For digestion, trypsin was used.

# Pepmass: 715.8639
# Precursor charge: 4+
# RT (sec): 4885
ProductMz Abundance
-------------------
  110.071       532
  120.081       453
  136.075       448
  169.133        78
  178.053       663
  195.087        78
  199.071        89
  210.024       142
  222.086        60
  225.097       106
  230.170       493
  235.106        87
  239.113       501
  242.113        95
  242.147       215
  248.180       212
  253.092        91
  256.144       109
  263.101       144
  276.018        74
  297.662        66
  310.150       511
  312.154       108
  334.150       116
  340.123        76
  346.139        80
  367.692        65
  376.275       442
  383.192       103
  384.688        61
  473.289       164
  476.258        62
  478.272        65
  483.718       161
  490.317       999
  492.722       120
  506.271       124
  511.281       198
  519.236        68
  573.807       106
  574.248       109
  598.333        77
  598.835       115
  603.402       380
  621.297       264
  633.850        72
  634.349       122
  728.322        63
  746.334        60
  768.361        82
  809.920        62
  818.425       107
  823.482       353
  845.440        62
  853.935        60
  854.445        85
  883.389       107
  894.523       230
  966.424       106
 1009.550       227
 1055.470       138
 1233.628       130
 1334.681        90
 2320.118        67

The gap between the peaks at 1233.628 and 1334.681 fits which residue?
The gap amounts to 101.053; the matching residue is threonine (T) at residue mass 101.048.

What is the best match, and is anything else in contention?
THAPVDFDTAVASTITSHDAGYINK[TMT6plex] - firm

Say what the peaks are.
110.071,imm(H)
120.081,imm(F)
136.075,imm(Y)
225.097,SH internal
230.170,intact tag
235.106,DF-CO internal
239.113,b2
242.147,AVA internal
253.092,HD internal
263.101,DF internal
310.150,b3
312.154,PVD internal
340.123,SHD internal
376.275,y1
383.192,APVD internal
384.688,b7²⁺
473.289,y2-NH3
478.272,a5
483.718,b9-H2O²⁺
490.317,y2
492.722,b9²⁺
506.271,b5
519.236,b10-H2O²⁺
573.807,y8²⁺
574.248,PVDFD internal
603.402,y3
621.297,b6
768.361,b7
809.920,y13-NH3²⁺
818.425,y13²⁺
823.482,y5
845.440,y14-NH3²⁺
853.935,y14²⁺
883.389,b8
894.523,y6
966.424,b9-H2O
1009.550,y7
1055.470,b10
1233.628,y9
1334.681,y10

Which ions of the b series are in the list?
b2, b3, b5, b6, b7, b8, b9 and b10.